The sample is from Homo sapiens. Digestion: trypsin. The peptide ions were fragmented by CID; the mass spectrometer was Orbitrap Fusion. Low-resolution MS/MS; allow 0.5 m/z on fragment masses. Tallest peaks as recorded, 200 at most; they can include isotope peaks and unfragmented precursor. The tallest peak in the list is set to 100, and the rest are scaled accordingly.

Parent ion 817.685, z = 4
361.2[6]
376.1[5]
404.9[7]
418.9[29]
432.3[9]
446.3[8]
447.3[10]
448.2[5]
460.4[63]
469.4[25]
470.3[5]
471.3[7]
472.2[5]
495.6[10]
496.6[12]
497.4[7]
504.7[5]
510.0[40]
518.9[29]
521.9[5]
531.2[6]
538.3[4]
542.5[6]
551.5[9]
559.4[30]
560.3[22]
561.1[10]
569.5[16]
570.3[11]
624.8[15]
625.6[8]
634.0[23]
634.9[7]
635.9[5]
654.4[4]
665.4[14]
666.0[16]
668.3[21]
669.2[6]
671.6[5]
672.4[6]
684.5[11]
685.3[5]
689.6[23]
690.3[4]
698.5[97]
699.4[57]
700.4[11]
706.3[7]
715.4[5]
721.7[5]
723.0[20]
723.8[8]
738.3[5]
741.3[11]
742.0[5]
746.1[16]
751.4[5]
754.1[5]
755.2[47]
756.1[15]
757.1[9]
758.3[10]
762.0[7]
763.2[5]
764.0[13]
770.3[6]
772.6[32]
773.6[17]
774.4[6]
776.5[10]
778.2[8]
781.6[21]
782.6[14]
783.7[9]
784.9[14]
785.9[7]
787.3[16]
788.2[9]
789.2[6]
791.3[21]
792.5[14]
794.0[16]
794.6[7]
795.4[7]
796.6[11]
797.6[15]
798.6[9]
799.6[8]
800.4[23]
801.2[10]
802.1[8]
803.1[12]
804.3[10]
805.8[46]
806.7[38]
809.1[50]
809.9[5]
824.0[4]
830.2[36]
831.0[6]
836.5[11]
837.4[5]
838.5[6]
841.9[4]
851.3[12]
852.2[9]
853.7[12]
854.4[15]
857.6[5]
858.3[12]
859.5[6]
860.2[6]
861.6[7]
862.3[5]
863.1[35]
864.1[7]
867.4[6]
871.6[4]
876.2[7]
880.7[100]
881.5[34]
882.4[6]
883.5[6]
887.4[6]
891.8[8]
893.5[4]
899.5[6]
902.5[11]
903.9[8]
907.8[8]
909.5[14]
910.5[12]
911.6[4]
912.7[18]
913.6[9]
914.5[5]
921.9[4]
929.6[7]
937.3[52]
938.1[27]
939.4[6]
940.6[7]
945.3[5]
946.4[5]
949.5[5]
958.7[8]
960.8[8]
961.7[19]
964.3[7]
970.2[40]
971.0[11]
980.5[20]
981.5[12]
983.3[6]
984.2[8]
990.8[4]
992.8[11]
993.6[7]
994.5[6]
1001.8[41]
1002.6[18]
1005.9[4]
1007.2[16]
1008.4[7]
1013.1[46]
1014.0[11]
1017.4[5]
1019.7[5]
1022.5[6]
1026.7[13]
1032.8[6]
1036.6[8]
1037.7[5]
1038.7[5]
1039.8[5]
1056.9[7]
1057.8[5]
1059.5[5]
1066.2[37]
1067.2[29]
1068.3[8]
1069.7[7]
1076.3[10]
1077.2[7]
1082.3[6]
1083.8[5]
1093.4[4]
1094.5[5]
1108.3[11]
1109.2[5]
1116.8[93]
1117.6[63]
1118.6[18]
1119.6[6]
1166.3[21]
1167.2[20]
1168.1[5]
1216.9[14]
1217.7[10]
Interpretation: (tmt)-LQVEHTVTEEITDVDLVHAQIHVAEGR
Chance of being right: 0.99
Modifications: a TMT 6/10/11-plex tag on the N-terminus; Species: Homo sapiens; Neutral mass: 3266.711 Da; Stretches of unproven order: L1-Q2, V3-H5, D15-L16, G26-R27
Peak labels:
m/z 361.2: y3
m/z 432.3: y4
m/z 531.2: y5
m/z 668.3: y6
m/z 781.6: y7
m/z 909.5: y8
m/z 980.5: y9
m/z 723.0: y13++
m/z 772.6: y14++
m/z 830.2: y15++
m/z 880.7: y16++
m/z 937.3: y17++
m/z 1001.8: y18++
m/z 1066.2: y19++
m/z 1116.8: y20++
m/z 1166.3: y21++
m/z 471.3: b2
m/z 836.5: b5
m/z 418.9: b5++
m/z 469.4: b6++
m/z 1036.6: b7
m/z 518.9: b7++
m/z 569.5: b8++
m/z 634.0: b9++
m/z 698.5: b10++
m/z 755.2: b11++
m/z 863.1: b13++
m/z 912.7: b14++
m/z 1026.7: b16++
m/z 1076.3: b17++
m/z 1013.1: b25+++
m/z 970.2: b15++ or b24+++
m/z 669.2: y6 M+1
m/z 837.4: b5 M+1
m/z 981.5: y9 M+1
m/z 1037.7: b7 M+1